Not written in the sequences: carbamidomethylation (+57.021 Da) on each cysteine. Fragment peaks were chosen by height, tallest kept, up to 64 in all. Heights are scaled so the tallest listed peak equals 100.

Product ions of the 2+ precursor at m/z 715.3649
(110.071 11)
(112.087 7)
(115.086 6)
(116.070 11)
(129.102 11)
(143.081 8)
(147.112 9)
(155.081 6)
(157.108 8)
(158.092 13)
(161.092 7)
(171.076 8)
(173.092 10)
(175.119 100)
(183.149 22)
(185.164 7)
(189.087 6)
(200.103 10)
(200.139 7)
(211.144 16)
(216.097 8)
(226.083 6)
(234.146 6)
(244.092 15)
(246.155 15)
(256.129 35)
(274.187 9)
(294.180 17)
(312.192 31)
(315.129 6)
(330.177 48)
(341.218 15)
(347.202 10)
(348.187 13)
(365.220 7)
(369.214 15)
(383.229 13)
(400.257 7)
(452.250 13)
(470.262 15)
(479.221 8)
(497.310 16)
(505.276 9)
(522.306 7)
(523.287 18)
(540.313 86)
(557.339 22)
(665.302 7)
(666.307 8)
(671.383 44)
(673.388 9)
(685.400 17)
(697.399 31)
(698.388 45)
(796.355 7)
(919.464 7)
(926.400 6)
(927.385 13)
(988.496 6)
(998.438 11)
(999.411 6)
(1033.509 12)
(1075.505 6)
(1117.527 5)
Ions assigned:
147.11	y1
988.50	y9
1117.53	y10
200.10	b3
129.10	y1-H2O
Shortlist:
1. GAAIEALNDGELQ[Deamidated]K (confidence 20%)
2. GAAIEALN[Deamidated]DGELQK (confidence 15%)
3. PITGGSGGGEGAGLGGGK as its M+1 isotope (confidence 15%)
4. none of these (confidence 50%)

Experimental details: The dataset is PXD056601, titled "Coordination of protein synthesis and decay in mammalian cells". The biological source of the sample is Mus musculus. The peptides result from digestion with trypsin. The mass spectrometer used was Orbitrap Exploris 480, with HCD as the fragmentation method.